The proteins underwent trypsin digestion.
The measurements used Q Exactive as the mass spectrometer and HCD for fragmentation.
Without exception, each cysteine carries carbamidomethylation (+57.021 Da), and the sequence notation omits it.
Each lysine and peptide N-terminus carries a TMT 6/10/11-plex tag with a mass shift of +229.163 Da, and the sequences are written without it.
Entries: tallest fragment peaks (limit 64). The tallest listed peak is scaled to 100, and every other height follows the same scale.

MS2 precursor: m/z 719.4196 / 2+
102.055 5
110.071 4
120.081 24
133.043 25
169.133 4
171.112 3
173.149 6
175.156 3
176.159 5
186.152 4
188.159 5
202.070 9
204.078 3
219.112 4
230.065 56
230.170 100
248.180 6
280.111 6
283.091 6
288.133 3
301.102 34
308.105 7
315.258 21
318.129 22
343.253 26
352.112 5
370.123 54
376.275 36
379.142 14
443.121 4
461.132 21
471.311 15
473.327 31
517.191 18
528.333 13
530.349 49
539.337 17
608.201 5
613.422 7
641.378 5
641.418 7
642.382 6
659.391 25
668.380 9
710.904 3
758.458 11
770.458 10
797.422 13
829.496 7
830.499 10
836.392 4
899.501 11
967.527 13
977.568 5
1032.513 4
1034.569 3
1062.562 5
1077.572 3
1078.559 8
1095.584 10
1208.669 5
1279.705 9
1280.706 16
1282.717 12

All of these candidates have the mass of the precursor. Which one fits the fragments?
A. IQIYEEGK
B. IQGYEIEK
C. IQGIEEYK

It's C: IQGIEEYK. Matched b and y ion counts: 6 for A, 7 for B and 13 for C.

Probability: 99%
Interpreted peaks:
- imm. E, 102.055
- tag ion, 230.170
- a1, 315.258
- b1, 343.253
- y1, 376.275
- b2, 471.311
- b3, 528.333
- y2, 539.337
- a4, 613.422
- b4, 641.418
- y3, 668.380
- precursor-17^2, 710.904
- b5, 770.458
- y4, 797.422
- b6, 899.501
- y6, 967.527
- a7, 1034.569
- b7, 1062.562
- y7-18, 1077.572
- y7-17, 1078.559
- y7, 1095.584